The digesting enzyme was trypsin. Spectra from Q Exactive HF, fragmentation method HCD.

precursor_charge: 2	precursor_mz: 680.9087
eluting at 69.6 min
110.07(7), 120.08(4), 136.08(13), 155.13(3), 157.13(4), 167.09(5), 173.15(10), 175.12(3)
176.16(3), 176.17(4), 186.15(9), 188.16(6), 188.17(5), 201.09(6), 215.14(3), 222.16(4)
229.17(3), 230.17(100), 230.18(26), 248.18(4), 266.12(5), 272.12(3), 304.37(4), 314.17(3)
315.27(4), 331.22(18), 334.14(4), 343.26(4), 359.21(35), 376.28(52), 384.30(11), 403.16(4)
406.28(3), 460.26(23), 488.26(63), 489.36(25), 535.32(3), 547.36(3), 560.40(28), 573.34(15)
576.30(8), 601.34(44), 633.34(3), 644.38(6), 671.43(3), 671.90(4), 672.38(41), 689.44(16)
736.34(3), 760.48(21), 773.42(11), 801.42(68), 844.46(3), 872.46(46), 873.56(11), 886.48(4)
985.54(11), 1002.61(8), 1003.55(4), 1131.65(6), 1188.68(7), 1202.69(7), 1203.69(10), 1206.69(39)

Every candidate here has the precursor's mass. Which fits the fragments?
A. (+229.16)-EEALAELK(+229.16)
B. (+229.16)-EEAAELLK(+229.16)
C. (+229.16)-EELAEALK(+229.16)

(+229.16)-EELAEALK(+229.16) (C). In terms of matched b and y ions, the counts are 10 for A, 8 for B and 14 for C.

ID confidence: confident
Matched peaks: internal AE at 201.09 | whole tag at 230.17 | internal AEA at 272.12 | internal ELA at 314.17 | a1 at 331.22 | b1 at 359.21 | y1 at 376.28 | a2 at 460.26 | b2 at 488.26 | y2 at 489.36 | y3 at 560.40 | a3 at 573.34 | b3 at 601.34 | a4 at 644.38 | y4-H2O at 671.43 | precursor-H2O++ at 671.90 | b4 at 672.38 | y4 at 689.44 | y5 at 760.48 | a5 at 773.42 | b5 at 801.42 | a6 at 844.46 | b6 at 872.46 | y6 at 873.56 | b7 at 985.54 | y7 at 1002.61